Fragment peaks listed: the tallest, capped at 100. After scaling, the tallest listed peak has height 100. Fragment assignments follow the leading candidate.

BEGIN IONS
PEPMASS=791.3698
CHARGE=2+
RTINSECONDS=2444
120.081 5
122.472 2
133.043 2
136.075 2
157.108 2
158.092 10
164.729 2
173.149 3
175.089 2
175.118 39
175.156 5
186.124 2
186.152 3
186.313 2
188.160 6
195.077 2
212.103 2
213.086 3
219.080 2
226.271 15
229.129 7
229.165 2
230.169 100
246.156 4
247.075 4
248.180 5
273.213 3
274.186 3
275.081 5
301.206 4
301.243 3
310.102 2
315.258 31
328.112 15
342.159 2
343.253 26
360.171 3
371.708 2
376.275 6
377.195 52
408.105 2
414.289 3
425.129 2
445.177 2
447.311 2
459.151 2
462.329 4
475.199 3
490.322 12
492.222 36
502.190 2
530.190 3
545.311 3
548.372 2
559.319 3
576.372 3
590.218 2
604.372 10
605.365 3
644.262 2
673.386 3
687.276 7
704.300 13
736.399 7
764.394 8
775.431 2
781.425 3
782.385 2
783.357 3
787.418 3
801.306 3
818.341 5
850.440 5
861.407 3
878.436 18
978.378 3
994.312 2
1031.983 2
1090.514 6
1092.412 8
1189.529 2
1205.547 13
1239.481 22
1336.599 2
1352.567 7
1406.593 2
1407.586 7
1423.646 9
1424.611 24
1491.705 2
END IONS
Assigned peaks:
m/z 175.12: y1
m/z 246.16: y2
m/z 377.20: y3
m/z 492.22: y4
m/z 704.30: y6
m/z 818.34: y7
m/z 978.38: y8
m/z 1092.41: y9
m/z 1239.48: y10
m/z 343.25: b1
m/z 490.32: b2
m/z 604.37: b3
m/z 764.39: b4
m/z 878.44: b5
m/z 1090.51: b7
m/z 1205.55: b8
m/z 1336.60: b9
m/z 157.11: y1-H2O
m/z 158.09: y1-NH3
m/z 229.13: y2-NH3
m/z 360.17: y3-NH3
m/z 475.20: y4-NH3
m/z 590.22: y5-NH3
m/z 687.28: y6-NH3
m/z 801.31: y7-NH3
m/z 861.41: b5-NH3
m/z 315.26: a1
m/z 462.33: a2
m/z 576.37: a3
m/z 736.40: a4
m/z 850.44: a5
m/z 212.10: int. NP
m/z 213.09: int. PD
m/z 219.08: int. DM-CO
m/z 247.08: int. DM
m/z 275.08: int. NC[Carbamidomethyl]
m/z 328.11: int. PDD
m/z 459.15: int. PDDM
m/z 530.19: int. PDDMA
m/z 120.08: F immonium
m/z 133.04: C(cam) immonium
m/z 230.17: whole tag
Putative peptide: [TMT6plex]-IFNC[Carbamidomethyl]NPDDMAR [very high]
Elemental formula: C63[13C]4H105N18[15N]O21S2; Share of listed intensity explained: 74%; Bonds covered: 9 of 10; Protein: DNA ligase 3 (LIG3, P49916); Position in protein: 333-343; Species: Homo sapiens; Neutral mass: 1580.725 Da; Order not shown by the fragments: P6-D7

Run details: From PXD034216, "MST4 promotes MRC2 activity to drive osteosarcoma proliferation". Sampled organism(s): Homo sapiens. The sample: strain: SaOS-2; material: osteosarcoma cells; tmt mix: MST4 overexpression and empty vector control, three replicates each. Proteins were digested with trypsin. Acquisition: HCD on Orbitrap Fusion.